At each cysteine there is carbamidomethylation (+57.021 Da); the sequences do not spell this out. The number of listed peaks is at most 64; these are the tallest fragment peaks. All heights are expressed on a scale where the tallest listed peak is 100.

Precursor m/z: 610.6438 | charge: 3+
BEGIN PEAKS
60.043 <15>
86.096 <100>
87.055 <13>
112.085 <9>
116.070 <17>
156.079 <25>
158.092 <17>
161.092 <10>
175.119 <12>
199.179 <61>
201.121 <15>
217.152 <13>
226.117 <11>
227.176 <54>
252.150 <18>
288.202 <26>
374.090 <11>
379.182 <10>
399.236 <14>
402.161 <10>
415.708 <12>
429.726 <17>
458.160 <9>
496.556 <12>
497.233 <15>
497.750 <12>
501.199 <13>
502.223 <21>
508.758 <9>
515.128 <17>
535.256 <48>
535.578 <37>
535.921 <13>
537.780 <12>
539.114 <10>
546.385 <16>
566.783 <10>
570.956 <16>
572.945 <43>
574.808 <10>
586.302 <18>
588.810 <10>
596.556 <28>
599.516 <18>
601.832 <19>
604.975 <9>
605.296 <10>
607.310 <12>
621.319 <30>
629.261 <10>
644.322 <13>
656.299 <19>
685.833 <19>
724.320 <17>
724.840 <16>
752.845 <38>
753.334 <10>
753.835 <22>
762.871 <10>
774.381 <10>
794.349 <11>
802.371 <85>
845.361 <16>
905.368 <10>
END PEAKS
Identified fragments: [(86.096, "imm(L/I)"), (802.371, "y(16)(2+)"), (199.179, "a(2)"), (227.176, "b(2)"), (535.256, "y(16)(3+)"), (572.945, "y(17)(3+)"), (752.845, "y(15)(2+)"), (621.319, "b(13)(2+)"), (288.202, "y(2)"), (724.320, "y(14)(2+)"), (158.092, "y(1)-NH3"), (399.236, "y(3)-H2O"), (87.055, "imm(N)"), (175.119, "y(1)"), (379.182, "y(7)-NH3(2+)"), (774.381, "y(7)"), (762.871, "b(16)-H2O(2+)"), (604.975, "prec-NH3(3+)")]
Possible peptides:
  LLVGHGAGISENAGDELR plus a sodium ion in place of a proton (+21.982 Da), site not determined, 40%
Neutral mass: 1828.910 Da

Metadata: The sample originates from Haloferax mediterranei ATCC 33500. Recorded for this sample: strain: R-4 (ATCC 33500); material: membrane fraction (detergent micelles); genotype: wild type; treatment: anaerobic with 50 mM nitrate (denitrifying); time: 6 days anaerobic incubation; medium: 20% salt water with 0.5% yeast extract; extract: Triton X-100 solubilised membrane proteins; method: reversed-phase peptide LC, positive ESI QTOF, Auto MS/MS. The protein sample was treated with trypsin for digestion. Peptides were fragmented with CID.